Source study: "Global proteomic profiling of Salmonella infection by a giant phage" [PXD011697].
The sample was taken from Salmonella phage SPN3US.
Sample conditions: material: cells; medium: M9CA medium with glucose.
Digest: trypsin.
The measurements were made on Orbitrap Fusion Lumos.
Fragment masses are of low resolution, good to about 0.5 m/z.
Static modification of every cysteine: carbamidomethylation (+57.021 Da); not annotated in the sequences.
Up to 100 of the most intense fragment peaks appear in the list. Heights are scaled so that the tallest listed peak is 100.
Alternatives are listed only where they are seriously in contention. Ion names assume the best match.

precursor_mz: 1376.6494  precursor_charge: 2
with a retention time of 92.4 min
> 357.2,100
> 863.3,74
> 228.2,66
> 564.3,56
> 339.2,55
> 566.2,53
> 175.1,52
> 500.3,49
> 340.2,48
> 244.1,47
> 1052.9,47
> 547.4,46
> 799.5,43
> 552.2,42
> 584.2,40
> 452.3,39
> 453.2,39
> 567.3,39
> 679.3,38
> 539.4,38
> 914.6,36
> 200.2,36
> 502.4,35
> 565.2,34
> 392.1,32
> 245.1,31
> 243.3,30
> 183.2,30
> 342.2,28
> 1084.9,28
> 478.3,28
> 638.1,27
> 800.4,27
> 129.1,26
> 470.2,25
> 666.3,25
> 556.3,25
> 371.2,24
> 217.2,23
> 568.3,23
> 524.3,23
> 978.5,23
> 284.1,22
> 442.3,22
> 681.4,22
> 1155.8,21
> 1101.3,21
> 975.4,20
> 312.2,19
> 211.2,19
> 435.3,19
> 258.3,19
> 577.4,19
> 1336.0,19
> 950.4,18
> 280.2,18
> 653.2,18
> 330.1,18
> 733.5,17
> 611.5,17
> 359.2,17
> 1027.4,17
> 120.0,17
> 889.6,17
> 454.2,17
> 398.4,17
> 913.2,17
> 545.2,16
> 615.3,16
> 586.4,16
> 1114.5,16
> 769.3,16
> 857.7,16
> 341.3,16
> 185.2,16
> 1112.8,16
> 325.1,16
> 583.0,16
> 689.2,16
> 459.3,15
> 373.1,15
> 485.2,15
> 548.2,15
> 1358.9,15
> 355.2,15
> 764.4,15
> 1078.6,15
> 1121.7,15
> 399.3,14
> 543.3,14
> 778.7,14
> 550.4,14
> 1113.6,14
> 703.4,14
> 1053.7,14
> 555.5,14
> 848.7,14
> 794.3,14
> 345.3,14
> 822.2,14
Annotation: y1 +R = 175.1, y3 +LM[+15.9949] = 435.3, y4 +E = 564.3, y5 +D = 679.3, y7 +AL = 863.3, y8 +D = 978.5, y12²⁺ = 703.4, y15²⁺ +CPD = 889.6, b2 +QV = 228.2, b3 +E = 357.2, b4 +L = 470.2, b5 +N = 584.2, b6 +P = 681.4, b8 +FF = 975.4, b2-NH3 = 211.2, b3-H2O = 339.2, b4-H2O = 452.3, b5-H2O = 566.2, a2 = 200.2, a4 = 442.3, a5 = 556.3, F immonium = 120.0
Top candidate: QVELNPFFCPDADKLDALDELM[+15.9949]R (very strong)
Formula: C120H186N30O40S2
Theoretical neutral mass: 2751.2884 Da
Error: -1.5 ppm
Matched intensity: 32%
Precursor neutral mass: 2751.284 Da